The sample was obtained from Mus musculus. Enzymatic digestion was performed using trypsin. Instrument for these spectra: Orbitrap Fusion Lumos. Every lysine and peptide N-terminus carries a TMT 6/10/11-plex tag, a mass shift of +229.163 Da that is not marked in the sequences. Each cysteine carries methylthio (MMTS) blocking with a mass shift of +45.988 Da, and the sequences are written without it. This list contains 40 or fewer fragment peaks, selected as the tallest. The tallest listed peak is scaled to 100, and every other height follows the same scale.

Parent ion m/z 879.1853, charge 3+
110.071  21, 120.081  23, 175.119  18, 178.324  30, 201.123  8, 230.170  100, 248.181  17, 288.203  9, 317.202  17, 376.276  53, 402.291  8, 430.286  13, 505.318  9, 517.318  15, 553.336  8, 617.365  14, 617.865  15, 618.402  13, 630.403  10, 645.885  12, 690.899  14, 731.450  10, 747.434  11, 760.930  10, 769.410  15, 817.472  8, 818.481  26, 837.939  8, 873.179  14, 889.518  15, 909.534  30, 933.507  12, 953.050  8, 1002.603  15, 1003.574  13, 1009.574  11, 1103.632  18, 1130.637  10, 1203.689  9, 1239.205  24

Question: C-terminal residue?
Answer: K (lysine).

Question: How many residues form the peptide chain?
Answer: Residue count: 18.

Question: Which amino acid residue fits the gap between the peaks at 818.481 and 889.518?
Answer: Spacing 71.037 -> alanine (A), residue mass 71.037.

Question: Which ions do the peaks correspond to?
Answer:
- y1, 376.276
- y2, 505.318
- y3, 618.402
- y6, 933.507
- y7++, 645.885
- y9++, 760.930
- y10++, 817.472
- y13++, 953.050
- y14++, 1003.574
- y16++, 1103.632
- b1, 317.202
- b2, 430.286
- b3, 517.318
- b4, 630.403
- b5, 731.450
- b6, 818.481
- b7, 889.518
- b8, 1002.603
- b13++, 909.534
- b15++, 1009.574
- b17++, 1130.637
- a2, 402.291
- precursor-H2O+++, 873.179
- IS internal, 201.123
- tag ion, 230.170

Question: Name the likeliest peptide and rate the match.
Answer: SISLTSALLTEKDAELEK
How sure: high

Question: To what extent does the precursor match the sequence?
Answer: m/z calculated: 879.1839. Resulting error: +1.5 ppm.

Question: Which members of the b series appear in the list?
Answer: b1, b2, b3, b4, b5, b6, b7, b8, b13, b15 and b17.

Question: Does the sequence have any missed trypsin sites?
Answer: Yes; the enzyme missed 1, after K12.

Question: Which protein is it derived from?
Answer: CAP-Gly domain-containing linker protein 1 (Clip1, Q922J3), residues 1187 to 1204.